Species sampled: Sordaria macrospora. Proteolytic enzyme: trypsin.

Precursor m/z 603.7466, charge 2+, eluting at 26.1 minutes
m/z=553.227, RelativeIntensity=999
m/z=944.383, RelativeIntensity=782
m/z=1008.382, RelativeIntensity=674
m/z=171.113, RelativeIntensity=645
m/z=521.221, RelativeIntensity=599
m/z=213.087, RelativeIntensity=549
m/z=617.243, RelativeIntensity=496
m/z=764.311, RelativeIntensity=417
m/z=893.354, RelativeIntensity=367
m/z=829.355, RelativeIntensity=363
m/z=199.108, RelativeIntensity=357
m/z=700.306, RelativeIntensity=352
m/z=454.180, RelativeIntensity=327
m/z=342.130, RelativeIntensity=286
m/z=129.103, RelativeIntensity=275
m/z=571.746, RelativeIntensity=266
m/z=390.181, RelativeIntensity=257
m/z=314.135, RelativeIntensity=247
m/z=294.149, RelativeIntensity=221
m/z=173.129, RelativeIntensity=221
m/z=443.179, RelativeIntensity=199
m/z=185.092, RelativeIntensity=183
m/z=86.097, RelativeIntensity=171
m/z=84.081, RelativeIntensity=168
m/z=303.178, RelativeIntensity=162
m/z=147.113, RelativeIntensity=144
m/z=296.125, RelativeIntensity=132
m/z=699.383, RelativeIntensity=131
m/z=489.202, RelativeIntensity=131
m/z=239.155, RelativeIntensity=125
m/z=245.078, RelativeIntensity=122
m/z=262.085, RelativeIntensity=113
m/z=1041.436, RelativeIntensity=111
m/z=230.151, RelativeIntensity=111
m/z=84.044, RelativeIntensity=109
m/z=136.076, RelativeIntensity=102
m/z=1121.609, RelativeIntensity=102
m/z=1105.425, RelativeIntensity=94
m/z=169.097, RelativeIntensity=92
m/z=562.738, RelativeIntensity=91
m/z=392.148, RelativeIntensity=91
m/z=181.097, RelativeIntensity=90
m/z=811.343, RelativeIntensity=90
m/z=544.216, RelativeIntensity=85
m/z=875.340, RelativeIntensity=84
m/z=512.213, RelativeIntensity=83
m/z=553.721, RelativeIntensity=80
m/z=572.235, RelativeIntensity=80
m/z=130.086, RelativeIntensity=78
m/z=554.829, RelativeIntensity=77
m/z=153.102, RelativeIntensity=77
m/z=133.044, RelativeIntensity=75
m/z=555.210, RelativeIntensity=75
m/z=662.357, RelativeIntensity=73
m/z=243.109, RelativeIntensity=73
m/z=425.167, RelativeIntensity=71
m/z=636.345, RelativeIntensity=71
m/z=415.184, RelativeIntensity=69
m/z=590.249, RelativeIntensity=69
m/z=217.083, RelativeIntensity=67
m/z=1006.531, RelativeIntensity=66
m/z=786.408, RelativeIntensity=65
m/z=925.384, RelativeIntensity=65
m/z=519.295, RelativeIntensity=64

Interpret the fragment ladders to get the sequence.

The neutral mass calculated from the precursor m/z 603.7466 and charge 2+ is 1205.479 Da.

Here is the y series, read from the C-terminus and starting from water plus a proton (19.018):
y1 147.113: +128.095 = K
y2 294.149: +147.036 = M(+15.99)
y3 454.180: +160.031 = C(+57.02)
y4 617.243: +163.063 = Y
y5 764.311: +147.068 = F
y6 893.354: +129.043 = E
y7 1008.382: +115.028 = D
y8 1105.425: +97.043 = P
Interval from the last y ion to the full peptide (MH+): 101.06 = T

b-ion series, N-terminus onward, starting at 1.007 (a proton):
b2 199.108: +198.101 = a gap that fits P + T (order open)
b3 314.135: +115.027 = D
b4 443.179: +129.044 = E
b5 590.249: +147.070 = F

The match is the peptide TPDEFYC(+57.02)M(+15.99)K. Its calculated mass is 1205.473 Da.

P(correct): 99%
What each peak is:
84.04,immonium E-H2O
84.08,immonium K-NH3
129.10,y1-H2O
130.09,y1-NH3
133.04,immonium C(cam)
136.08,immonium Y
147.11,y1
171.11,a2
181.10,b2-H2O
185.09,internal PD-CO
199.11,b2
213.09,internal PD
217.08,internal DE-CO
230.15,y2-CH4SO
245.08,internal DE
294.15,y2
296.13,b3-H2O
314.14,b3
342.13,internal PDE
390.18,y3-CH4SO
392.15,internal DEF
415.18,a4
425.17,b4-H2O
443.18,b4
454.18,y3
489.20,internal PDEF
521.22,y8-CH4SO++
544.22,y8-H2O++
553.23,y8++
555.21,internal DEFY
571.75,p-CH4SO++
572.24,b5-H2O
590.25,b5
617.24,y4
764.31,y5
829.36,y6-CH4SO
875.34,y6-H2O
893.35,y6
944.38,y7-CH4SO
1008.38,y7
1041.44,y8-CH4SO
1105.43,y8